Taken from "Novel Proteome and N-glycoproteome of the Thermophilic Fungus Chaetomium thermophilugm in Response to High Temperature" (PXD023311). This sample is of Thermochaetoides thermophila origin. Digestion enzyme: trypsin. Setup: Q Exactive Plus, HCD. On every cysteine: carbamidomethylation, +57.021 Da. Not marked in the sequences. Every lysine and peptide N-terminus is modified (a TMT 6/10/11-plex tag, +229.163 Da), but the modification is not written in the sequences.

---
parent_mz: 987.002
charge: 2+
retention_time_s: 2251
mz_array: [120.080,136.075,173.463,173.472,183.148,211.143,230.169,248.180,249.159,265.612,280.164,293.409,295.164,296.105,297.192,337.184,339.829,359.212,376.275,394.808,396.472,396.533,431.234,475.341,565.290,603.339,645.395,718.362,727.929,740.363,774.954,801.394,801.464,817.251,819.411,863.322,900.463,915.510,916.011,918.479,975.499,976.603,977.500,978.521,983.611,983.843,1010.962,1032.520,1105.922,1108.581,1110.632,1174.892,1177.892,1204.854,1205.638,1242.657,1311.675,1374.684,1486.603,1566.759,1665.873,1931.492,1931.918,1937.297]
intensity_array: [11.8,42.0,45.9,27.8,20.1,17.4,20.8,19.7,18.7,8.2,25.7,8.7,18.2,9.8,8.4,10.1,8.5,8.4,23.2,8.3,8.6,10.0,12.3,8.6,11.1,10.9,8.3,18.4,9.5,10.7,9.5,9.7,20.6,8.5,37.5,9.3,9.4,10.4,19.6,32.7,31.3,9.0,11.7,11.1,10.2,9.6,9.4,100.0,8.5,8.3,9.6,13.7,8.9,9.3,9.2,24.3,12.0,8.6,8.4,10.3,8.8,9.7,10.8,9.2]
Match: ELMN[Deamidated]TVGGPLCYIYI
Conf.: 0.99
Not ruled out: none in contention
Theoretical neutral mass: 1971.9889 Da | Bond coverage: 9 of 14 | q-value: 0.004 | Protein's organism: Chaetomium thermophilum | Measured neutral mass: 1971.989 Da | Stretches of unproven order: L2-M3, P9-L10, C11-I13, Y14-I15
Explained peaks: 136.075 [immonium Y] | 230.169 [cleaved tag] | 295.164 [y2] | 359.212 [b1] | 603.339 [b3] | 718.362 [b4] | 801.394 [b5-H2O] | 819.411 [b5] | 900.463 [b6-H2O] | 918.479 [b6] | 975.499 [b7] | 1032.520 [b8] | 1242.657 [b10]